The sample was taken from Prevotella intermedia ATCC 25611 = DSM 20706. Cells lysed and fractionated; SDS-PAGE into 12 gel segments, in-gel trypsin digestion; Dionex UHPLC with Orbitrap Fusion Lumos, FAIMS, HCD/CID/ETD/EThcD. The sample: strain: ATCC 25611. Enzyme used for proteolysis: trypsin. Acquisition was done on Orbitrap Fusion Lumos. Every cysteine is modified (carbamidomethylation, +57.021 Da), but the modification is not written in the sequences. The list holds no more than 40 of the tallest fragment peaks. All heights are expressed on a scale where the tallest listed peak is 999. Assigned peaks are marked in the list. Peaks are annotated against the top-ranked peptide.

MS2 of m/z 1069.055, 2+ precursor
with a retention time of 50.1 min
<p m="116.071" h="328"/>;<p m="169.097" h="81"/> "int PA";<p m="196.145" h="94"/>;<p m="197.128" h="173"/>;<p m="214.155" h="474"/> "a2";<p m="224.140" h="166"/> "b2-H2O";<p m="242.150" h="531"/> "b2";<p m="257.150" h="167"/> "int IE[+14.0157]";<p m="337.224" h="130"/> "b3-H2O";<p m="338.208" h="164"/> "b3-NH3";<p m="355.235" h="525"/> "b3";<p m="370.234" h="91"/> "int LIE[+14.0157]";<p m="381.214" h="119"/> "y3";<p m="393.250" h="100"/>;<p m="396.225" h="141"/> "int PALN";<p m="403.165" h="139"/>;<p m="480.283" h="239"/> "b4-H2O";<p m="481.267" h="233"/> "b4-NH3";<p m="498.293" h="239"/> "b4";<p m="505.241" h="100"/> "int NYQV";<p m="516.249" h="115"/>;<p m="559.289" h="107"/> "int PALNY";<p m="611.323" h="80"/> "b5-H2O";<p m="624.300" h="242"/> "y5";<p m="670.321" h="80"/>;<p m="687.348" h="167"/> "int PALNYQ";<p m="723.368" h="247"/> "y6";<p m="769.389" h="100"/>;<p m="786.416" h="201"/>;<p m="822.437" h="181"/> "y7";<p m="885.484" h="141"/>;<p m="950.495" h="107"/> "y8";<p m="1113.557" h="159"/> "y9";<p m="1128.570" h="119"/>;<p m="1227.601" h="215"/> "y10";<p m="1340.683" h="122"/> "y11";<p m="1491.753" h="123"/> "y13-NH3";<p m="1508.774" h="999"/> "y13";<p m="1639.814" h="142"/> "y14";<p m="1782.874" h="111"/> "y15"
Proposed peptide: QLIE[+14.0157]MPALNYQVVNEYAK (confidence 0.90)
Elemental formula: C97H153N23O29S; Share of listed intensity explained: 80%; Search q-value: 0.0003; Neutral mass: 2136.095 Da; Residues the ladder does not order: Q1-L2, P6-A7, N14-E15, Y16-K18